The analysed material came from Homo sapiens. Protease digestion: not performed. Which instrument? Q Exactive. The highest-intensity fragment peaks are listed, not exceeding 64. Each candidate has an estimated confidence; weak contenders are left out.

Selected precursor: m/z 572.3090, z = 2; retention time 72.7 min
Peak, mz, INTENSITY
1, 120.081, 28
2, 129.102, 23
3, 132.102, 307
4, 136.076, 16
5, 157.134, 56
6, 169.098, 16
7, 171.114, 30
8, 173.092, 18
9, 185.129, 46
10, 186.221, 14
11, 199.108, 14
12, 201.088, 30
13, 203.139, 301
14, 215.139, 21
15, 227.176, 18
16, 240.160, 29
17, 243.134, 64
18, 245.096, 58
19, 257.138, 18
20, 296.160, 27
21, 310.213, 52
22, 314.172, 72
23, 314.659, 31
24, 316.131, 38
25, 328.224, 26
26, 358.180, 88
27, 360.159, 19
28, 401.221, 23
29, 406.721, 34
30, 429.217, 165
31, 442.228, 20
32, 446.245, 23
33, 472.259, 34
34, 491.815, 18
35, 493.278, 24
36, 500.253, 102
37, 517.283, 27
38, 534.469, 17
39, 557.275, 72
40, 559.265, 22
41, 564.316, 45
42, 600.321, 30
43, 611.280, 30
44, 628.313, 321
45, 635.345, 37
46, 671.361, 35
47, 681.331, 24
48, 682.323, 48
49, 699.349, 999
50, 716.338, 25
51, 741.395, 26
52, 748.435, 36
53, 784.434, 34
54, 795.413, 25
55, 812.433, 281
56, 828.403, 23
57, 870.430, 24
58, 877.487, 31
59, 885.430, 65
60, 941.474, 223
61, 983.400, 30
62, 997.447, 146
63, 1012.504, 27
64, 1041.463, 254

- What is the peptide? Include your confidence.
  1) APM[+15.9949]LAQALEAL 0.98

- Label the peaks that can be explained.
  132.102 [y1]; 203.139 [y2]; 169.098 [b2]; 316.131 [b3]; 429.217 [b4]; 500.253 [b5]; 628.313 [b6]; 699.349 [b7]; 812.433 [b8]; 941.474 [b9]; 1012.504 [b10]; 185.129 [y2-H2O]; 314.172 [y3-H2O]; 564.316 [b6-CH4SO]; 611.280 [b6-NH3]; 681.331 [b7-H2O]; 682.323 [b7-NH3]; 748.435 [b8-CH4SO]; 795.413 [b8-NH3]; 401.221 [a4]; 472.259 [a5]; 600.321 [a6]; 784.434 [a8]; 173.092 [EA-CO internal]; 201.088 [EA internal]; 215.139 [LE-CO internal]; 243.134 [LE internal]; 245.096 [PM[+15.9949] internal]; 358.180 [PM[+15.9949]L internal]; 442.228 [QALE internal]; 557.275 [PM[+15.9949]LAQ internal]

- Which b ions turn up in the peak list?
  b2, b3, b4, b5, b6, b7, b8, b9 and b10.